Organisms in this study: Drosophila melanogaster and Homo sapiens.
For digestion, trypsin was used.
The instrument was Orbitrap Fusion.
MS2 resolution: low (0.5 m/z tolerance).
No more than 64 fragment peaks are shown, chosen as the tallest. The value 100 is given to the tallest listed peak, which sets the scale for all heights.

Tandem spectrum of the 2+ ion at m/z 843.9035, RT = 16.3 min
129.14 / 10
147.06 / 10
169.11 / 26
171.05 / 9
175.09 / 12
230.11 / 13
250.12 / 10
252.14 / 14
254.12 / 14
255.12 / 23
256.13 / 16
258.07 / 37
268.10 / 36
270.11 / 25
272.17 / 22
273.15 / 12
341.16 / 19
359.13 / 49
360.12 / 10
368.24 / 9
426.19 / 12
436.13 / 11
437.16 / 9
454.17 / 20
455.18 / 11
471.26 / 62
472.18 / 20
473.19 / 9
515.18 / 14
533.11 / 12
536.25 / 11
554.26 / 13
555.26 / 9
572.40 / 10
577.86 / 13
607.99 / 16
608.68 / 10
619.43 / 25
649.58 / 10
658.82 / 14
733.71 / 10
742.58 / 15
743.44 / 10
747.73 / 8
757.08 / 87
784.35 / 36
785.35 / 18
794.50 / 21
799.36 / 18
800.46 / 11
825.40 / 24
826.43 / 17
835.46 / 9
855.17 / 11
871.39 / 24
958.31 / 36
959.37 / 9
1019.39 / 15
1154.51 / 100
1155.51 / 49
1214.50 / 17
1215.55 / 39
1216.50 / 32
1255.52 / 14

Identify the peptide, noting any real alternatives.
SSPC(cam)TPVSSPSEPNIK
Conf.: 0.99

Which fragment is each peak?
471.26  y4
784.35  y7
871.39  y8
436.13  y8++
958.31  y9
1154.51  y11
577.86  y11++
1255.52  y12
757.08  y14++
175.09  b2
272.17  b3
533.11  b5
129.14  y1-H2O
454.17  y4-NH3
254.12  b3-H2O
515.18  b5-H2O
147.06  y1 or a2
472.18  y4 M+1
785.35  y7 M+1
959.37  y9 M+1
1155.51  y11 M+1

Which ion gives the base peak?
Assignment for m/z 1154.51: y11, i.e. the last 11 residues (PVSSPSEPNIK), charge 1+.

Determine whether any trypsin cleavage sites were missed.
There are none.